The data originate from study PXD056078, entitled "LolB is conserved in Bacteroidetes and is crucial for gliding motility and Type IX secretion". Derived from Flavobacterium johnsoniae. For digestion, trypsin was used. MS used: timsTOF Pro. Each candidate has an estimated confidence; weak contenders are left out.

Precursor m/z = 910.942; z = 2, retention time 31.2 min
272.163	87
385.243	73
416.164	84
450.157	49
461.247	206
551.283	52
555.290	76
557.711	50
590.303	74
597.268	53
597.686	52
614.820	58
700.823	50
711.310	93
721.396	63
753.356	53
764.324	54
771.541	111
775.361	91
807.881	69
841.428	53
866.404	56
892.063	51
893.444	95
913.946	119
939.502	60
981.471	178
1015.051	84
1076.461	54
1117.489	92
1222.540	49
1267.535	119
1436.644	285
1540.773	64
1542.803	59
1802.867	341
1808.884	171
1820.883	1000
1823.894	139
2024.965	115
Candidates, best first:
* GITINTSH[Oxidation]VEYETANR (prob. 0.40)
* anything else (prob. 0.60)
Interpreted peaks:
272.163	87 b3
385.243	73 b4
416.164	84 unknown
450.157	49 unknown
461.247	206 y4
551.283	52 unknown
555.290	76 unknown
557.711	50 unknown
590.303	74 unknown
597.268	53 unknown
597.686	52 unknown
614.820	58 unknown
700.823	50 unknown
711.310	93 unknown
721.396	63 unknown
753.356	53 y6
764.324	54 unknown
771.541	111 unknown
775.361	91 y13²⁺
807.881	69 unknown
841.428	53 unknown
866.404	56 unknown
892.063	51 unknown
893.444	95 unknown
913.946	119 unknown
939.502	60 b9
981.471	178 y8
1015.051	84 unknown
1076.461	54 unknown
1117.489	92 y9-NH3
1222.540	49 unknown
1267.535	119 unknown
1436.644	285 y12
1540.773	64 unknown
1542.803	59 unknown
1802.867	341 unknown
1808.884	171 unknown
1820.883	1000 p
1823.894	139 unknown
2024.965	115 unknown